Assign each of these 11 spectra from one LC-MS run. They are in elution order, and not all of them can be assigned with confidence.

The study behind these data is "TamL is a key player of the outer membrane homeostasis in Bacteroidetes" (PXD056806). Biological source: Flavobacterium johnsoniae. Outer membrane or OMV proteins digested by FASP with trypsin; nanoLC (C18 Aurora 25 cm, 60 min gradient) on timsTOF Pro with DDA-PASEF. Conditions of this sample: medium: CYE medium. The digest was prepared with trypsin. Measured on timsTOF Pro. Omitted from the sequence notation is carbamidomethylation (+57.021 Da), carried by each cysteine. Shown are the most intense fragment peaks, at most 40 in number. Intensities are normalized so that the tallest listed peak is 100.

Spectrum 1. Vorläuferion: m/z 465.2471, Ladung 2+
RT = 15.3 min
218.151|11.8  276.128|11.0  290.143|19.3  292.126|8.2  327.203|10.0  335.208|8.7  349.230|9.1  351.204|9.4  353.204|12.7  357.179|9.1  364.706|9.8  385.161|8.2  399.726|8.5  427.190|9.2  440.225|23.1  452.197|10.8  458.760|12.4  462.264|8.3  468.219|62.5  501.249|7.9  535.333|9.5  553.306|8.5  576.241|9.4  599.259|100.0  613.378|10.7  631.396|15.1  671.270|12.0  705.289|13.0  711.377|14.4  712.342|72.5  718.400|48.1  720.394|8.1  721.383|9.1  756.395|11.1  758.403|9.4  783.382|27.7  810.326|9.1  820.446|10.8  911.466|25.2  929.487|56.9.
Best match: none found

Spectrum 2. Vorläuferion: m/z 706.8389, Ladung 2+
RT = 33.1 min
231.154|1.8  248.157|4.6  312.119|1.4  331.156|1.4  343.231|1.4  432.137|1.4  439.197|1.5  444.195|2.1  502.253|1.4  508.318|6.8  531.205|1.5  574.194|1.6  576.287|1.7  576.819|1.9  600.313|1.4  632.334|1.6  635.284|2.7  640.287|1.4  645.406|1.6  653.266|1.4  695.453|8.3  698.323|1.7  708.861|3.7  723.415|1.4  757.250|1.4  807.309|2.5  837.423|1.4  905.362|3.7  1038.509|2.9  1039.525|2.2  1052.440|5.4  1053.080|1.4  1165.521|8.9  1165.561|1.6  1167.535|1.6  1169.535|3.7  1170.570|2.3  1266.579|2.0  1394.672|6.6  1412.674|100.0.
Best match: KDMSNDDVFITK
Probability correct: 0.99
Not ruled out: none found
Formula: C60H97N15O22S
Explained intensity: 72%
Source protein: 50S ribosomal protein L31 (SAMN05444388_10390, A0A1M5KIG2)
Position in protein: 16-27
Termini: one end was not made by the enzyme
Order not shown by the fragments: K1-D2, S4-N5, D6-V8
Ions assigned: 1412.674 parent | 1165.521 b(10) | 508.318 y(4) | 1052.440 b(9) | 248.157 y(2) | 905.362 b(8) | 1169.535 y(10) | 1038.509 y(9) | 444.195 b(4)-H2O | 1266.579 b(11) | 698.323 parent-NH3++ | 343.231 y(3)-H2O | 837.423 y(7) | 432.137 SNDD internal

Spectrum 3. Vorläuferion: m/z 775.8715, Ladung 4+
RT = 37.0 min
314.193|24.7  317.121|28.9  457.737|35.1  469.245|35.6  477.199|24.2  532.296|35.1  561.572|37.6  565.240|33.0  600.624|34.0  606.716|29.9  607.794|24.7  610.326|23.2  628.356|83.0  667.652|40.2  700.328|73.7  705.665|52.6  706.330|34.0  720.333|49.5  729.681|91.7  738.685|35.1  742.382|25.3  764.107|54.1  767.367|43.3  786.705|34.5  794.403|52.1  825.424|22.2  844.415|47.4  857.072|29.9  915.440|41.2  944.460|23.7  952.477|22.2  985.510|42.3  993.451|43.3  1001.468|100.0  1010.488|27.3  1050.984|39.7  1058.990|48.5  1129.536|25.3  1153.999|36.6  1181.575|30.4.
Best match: TTAQIHTNYRDGLDVN(+0.98)SNNAATNPNGVNK
Probability correct: 0.20
Not ruled out: TTAQIHTN(+0.98)YRDGLDVNSNNAATNPNGVNK [0.15]; TTAQIHTNYRDGLDVNSN(+0.98)NAATNPNGVNK [0.10]; TTAQ(+0.98)IHTNYRDGLDVNSNNAATNPNGVNK [0.10]
The doubt is over which residue is modified.
Ions assigned, taking the likeliest candidate: 1001.468 b(18)++ | 729.681 b(20)+++ | 985.510 y(10) | 457.737 y(9)++ | 742.382 y(7) | 1129.536 b(21)++ | 944.460 b(17)++ | 825.424 y(8)-H2O

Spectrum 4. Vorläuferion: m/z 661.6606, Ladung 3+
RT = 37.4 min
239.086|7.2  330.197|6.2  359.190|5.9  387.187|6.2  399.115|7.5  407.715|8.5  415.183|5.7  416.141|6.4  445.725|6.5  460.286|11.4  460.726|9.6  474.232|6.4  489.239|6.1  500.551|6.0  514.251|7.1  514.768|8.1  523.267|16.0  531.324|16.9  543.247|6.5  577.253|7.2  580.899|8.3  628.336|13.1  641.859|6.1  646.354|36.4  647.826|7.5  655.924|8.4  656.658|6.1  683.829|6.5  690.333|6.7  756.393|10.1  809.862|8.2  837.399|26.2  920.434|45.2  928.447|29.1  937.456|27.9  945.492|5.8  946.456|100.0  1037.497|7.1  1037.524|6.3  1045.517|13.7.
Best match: TKETTEFTVN(+0.98)GQDALATR
Probability correct: 0.85
Not ruled out: none found
Formula: C83H135N23O33
Explained intensity: 65%
Source protein: Outer membrane protein beta-barrel domain-containing protein (BKM63_07515, A0A1J7CAI1)
Position in protein: 235-252
Order not shown by the fragments: T1-E3, T4-E6, N10-Q12, L15-R18
Ions assigned: 946.456 y(9) | 920.434 b(8)-H2O | 646.354 y(6) | 928.447 y(9)-H2O | 837.399 b(7) | 531.324 y(5) | 523.267 y(10)++ | 1045.517 y(10) | 628.336 y(6)-H2O | 460.286 y(4) | 756.393 y(7)-H2O | 460.726 b(8)-H2O++ | 690.333 b(6) | 416.141 N(+0.98)GQD internal | 1037.524 b(9) | 359.190 b(3)

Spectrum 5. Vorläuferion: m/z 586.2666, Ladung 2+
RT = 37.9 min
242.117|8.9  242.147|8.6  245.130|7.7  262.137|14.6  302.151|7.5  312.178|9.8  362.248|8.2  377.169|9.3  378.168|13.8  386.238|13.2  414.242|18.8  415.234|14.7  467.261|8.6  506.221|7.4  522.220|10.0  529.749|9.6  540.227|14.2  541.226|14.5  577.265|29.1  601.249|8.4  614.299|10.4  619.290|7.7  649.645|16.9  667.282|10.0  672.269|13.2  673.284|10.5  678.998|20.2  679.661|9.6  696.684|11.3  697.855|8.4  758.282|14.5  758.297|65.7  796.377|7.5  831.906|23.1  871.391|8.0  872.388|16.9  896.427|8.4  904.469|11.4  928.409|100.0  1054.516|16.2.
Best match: SGVGISMYN(+0.98)DK
Probability correct: 0.98
Not ruled out: none found
Formula: C49H78N12O19S
Explained intensity: 47%
Order not shown by the fragments: S1-V3, S6-M7, D10-K11
Ions assigned: 928.409 y(8) | 758.297 y(6) | 577.265 parent-H2O++ | 414.242 b(5) | 262.137 y(2) | 540.227 y(4) | 386.238 a(5) | 614.299 b(7)-H2O | 522.220 y(4)-H2O | 377.169 y(3) | 871.391 y(7)

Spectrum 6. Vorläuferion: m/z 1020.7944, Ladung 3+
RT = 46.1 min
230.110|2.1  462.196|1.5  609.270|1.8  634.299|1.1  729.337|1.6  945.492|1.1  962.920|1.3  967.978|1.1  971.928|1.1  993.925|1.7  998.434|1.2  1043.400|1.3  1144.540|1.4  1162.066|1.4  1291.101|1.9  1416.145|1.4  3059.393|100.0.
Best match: TQYSEEYHSFVN(+0.98)GQNTTQGGTHLAAYR
Probability correct: 0.25
Not ruled out: TQYSEEYHSFVNGQNTTQ(+0.98)GGTHLAAYR [0.05]; TQYSEEYHSFVNGQN(+0.98)TTQGGTHLAAYR [0.05]
The doubt is over which residue is modified.
Ions assigned, taking the likeliest candidate: 230.110 b(2) | 1291.101 y(23)++ | 462.196 b(4)-H2O | 1416.145 y(25)++ | 1162.066 y(21)++ | 945.492 y(9)

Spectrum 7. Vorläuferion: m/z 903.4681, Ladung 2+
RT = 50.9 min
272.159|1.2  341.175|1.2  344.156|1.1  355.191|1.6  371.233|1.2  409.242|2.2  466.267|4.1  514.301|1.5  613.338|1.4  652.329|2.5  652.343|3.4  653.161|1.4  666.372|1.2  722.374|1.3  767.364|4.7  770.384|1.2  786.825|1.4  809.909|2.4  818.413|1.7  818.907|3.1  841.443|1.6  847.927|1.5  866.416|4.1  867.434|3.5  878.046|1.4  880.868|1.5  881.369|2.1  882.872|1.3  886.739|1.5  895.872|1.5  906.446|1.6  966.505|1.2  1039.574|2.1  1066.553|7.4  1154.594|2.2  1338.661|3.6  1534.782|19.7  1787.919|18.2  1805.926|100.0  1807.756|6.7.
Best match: IGTPVGSQTVVDAN(+0.98)GYVK
Probability correct: 0.98
Not ruled out: none found
Formula: C79H128N20O28
Explained intensity: 74%
Source protein: Starch-binding associating with outer membrane (SAMN05444388_102377, A0A1M5J402)
Position in protein: 521-538
Order not shown by the fragments: I1-G2, P4-V5, G6-Q8, A13-N14, Y16-K18
Ions assigned: 1805.926 parent | 1534.782 y(15) | 1066.553 y(10) | 767.364 y(7) | 466.267 y(4) | 866.416 y(8) | 1338.661 y(13) | 818.907 y(16)++ isotope | 652.329 y(6) | 809.909 y(16)-NH3++ | 1154.594 b(12) | 409.242 y(3) | 1039.574 b(11) | 818.413 y(16)++ | 841.443 b(9) | 722.374 b(8)-H2O | 272.159 b(3)

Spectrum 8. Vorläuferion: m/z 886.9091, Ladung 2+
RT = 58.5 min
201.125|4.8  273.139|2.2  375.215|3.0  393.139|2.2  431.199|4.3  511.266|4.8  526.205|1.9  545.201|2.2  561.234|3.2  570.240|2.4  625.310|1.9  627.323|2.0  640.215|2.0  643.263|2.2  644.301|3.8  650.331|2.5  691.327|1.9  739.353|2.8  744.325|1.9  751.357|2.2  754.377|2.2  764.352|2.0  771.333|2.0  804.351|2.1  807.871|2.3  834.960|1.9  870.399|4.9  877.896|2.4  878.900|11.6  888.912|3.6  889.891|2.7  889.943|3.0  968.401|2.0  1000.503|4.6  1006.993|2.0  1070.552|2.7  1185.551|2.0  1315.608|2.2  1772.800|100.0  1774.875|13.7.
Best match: GTNWQ(+0.98)DAIFNNHAQR
Probability correct: 0.45
Not ruled out: GTN(+0.98)WQDAIFNNHAQR [0.35]
The doubt is over which residue is modified.
Ions assigned, taking the likeliest candidate: 1772.800 parent | 511.266 y(4) | 739.353 y(6) | 1070.552 y(9) | 570.240 b(5)-H2O | 877.896 parent-H2O++ | 807.871 y(13)++ | 1185.551 y(10) | 625.310 y(5)

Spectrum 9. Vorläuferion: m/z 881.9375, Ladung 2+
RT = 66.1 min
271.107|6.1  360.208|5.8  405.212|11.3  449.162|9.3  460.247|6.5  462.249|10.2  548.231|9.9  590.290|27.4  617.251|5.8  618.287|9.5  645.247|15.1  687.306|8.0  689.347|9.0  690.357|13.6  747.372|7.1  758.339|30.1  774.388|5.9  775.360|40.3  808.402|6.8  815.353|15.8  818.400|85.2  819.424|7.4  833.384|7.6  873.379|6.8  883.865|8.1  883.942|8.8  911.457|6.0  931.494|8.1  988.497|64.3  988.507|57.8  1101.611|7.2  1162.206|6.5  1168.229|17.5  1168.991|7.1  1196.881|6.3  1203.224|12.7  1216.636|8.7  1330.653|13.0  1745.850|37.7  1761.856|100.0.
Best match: FADVN(+0.98)NIGLEVETNAR
Probability correct: 0.90
Not ruled out: FADVNN(+0.98)IGLEVETNAR [0.10]
The doubt is over which residue is modified.
Formula: C75H119N21O28
Explained intensity: 46%
Order not shown by the fragments: A2-V4, E12-R16
Ions assigned, taking the likeliest candidate: 818.400 y(7) | 988.507 y(9) | 775.360 b(7) | 758.339 b(7)-NH3 | 590.290 y(5) | 815.353 b(8)-NH3 | 645.247 b(6)-NH3 | 1330.653 y(12) | 548.231 b(5) | 689.347 y(6) | 931.494 y(8) | 1101.611 y(10) | 747.372 a(7) | 808.402 y(15)++

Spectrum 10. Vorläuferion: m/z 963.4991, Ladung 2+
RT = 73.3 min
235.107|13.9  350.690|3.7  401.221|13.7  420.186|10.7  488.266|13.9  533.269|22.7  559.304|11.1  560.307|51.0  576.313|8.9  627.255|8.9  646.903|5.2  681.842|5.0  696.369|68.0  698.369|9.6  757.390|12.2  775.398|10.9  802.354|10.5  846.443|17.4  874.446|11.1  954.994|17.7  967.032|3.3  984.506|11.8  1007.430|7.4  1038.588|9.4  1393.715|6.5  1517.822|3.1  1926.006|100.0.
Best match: SFNAILQ(+0.98)DIQVHPVTDK
Probability correct: 0.75
Not ruled out: SFNAILQDIQ(+0.98)VHPVTDK [0.15]
The doubt is over which residue is modified.
Source protein: Large ribosomal subunit protein bL25 (rplY, A5FKV4)
Position in protein: 69-85
Ions assigned, taking the likeliest candidate: 696.369 y(6) | 533.269 b(5) | 954.994 parent-NH3++ | 846.443 y(15)++ | 235.107 b(2) | 757.390 b(7)-H2O | 559.304 y(5) | 775.398 b(7) | 420.186 b(4) | 576.313 y(10)++ | 1393.715 y(12)

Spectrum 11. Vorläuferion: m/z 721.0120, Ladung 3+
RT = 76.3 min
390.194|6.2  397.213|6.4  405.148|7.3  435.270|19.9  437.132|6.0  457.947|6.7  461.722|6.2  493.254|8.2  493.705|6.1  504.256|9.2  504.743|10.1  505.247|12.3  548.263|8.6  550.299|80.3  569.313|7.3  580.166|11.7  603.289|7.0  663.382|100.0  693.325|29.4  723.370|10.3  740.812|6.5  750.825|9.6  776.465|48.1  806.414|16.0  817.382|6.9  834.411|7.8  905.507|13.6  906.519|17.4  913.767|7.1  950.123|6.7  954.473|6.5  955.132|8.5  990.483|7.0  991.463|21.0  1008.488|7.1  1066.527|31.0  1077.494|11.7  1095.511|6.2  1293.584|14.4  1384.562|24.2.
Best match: NIHQAEIDSSCELIDFLR picked at isotope +1
Probability correct: 0.35
Not ruled out: none found
Ions assigned: 663.382 y(5) | 550.299 y(4) | 776.465 y(6) | 693.325 b(6) | 1384.562 b(12) | 991.463 b(9)-NH3 | 435.270 y(3) | 906.519 y(7) isotope | 806.414 b(7) | 905.507 y(7) | 505.247 b(9)++ isotope | 1077.494 b(10)-H2O | 504.743 b(9)++ | 548.263 b(10)++ | 493.254 b(4) | 834.411 y(14)++ | 1008.488 b(9) | 990.483 b(9)-H2O | 740.812 b(13)-NH3++ | 1095.511 b(10)